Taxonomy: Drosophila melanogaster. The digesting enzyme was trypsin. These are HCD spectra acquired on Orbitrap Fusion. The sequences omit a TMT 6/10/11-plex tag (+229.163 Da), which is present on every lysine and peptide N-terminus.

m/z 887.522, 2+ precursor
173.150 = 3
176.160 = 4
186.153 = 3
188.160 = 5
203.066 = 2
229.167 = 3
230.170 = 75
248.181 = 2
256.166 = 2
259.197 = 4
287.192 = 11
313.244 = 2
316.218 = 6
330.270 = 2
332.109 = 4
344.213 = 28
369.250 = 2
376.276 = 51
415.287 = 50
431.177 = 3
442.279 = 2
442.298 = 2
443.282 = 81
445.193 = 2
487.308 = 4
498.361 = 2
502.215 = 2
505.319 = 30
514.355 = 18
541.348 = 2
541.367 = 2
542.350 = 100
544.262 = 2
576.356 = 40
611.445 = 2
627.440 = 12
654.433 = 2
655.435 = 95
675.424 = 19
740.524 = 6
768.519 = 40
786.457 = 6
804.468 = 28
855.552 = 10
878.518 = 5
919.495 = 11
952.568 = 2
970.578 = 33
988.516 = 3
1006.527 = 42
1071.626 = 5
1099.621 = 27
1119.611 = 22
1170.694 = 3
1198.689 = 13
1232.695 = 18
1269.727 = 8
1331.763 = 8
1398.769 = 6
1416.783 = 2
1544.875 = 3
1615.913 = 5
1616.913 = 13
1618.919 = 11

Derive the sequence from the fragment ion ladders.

Since the precursor at m/z 887.522 has charge 2+, its neutral mass is 1773.029 Da.

The y-ion series, read from the C-terminus, with a start of 19.018 (water plus a proton):
y1 376.276: +357.258 = K(+229.16)
y2 505.319: +129.043 = E
y3 576.356: +71.037 = A
y4 675.424: +99.068 = V
y5 804.468: +129.044 = E
y6 919.495: +115.027 = D
y7 1006.527: +87.032 = S
y8 1119.611: +113.084 = L/I
y9 1232.695: +113.084 = L/I
y10 1331.763: +99.068 = V
Intact peptide (MH+) less the final y ion: 442.27 = possibly G + R, or N + V, after taking off the terminal +229.16

The b ladder begins at 1.007 (a proton) and is read from the N-terminus:
b1 287.192: +286.185 = G with the terminal +229.16
b2 344.213: +57.021 = G
b3 443.282: +99.069 = V
b4 542.350: +99.068 = V
b5 655.435: +113.085 = L/I
b6 768.519: +113.084 = L/I
b7 855.552: +87.033 = S
b8 970.578: +115.026 = D
b9 1099.621: +129.043 = E
b10 1198.689: +99.068 = V
b11 1269.727: +71.038 = A
b12 1398.769: +129.042 = E
MH+ less water exceeds the last b ion by 357.26, corresponding to K(+229.16)

The matching sequence is GGVVLISDEVAEK, which has a calculated mass of 1773.029 Da. These steps cannot tell L from I.

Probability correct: 99%
Assigned peaks: {"SD internal": 203.07, "tag ion": 230.17, "GVV internal": 256.17, "a1": 259.20, "b1": 287.19, "a2": 316.22, "SDE internal": 332.11, "b2": 344.21, "GVVL internal": 369.25, "y1": 376.28, "a3": 415.29, "SDEV internal": 431.18, "b3": 443.28, "ISDE internal": 445.19, "y2-H2O": 487.31, "y2": 505.32, "a4": 514.36, "b4": 542.35, "y3": 576.36, "a5": 627.44, "b5": 655.44, "y4": 675.42, "a6": 740.52, "b6": 768.52, "y5-H2O": 786.46, "y5": 804.47, "b7": 855.55, "prec-H2O^2+": 878.52, "y6": 919.50, "b8-H2O": 952.57, "b8": 970.58, "y7-H2O": 988.52, "y7": 1006.53, "a9": 1071.63, "b9": 1099.62, "y8": 1119.61, "a10": 1170.69, "b10": 1198.69, "y9": 1232.70, "b11": 1269.73, "y10": 1331.76, "b12": 1398.77}